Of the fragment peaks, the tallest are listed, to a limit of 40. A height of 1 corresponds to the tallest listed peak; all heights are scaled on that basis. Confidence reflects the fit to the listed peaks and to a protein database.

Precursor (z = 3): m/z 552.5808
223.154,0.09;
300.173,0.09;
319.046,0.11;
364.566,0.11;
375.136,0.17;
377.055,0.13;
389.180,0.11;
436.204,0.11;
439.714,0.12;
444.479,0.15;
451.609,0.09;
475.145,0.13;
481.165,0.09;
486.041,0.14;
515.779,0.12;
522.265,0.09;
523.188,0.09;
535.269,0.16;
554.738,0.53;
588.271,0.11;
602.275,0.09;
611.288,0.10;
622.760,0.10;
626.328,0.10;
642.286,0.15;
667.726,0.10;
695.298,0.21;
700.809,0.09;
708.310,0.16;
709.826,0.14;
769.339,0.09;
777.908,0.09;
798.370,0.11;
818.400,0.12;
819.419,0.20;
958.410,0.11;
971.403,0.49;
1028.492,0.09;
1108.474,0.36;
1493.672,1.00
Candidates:
* YGDVIHFEC[Carbamidomethyl]VSSDK - 0.90
Modifications: carbamidomethylation on C9
Calculated monoisotopic mass: 1654.7297 Da
Error: -5.5 ppm
Share of listed intensity explained: 33%
Bond coverage: 6 of 13
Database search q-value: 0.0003
Observed mass: 1654.721 Da
Marked peaks: y4 (436.20), y5 (535.27), y9²⁺ (554.74), y10-H2O²⁺ (602.28), y10²⁺ (611.29), y6 (695.30), y12-NH3²⁺ (709.83), y8 (971.40), y9 (1108.47)

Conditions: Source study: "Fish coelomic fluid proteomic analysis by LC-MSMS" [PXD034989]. Enzyme: trypsin. The instrument was timsTOF Pro.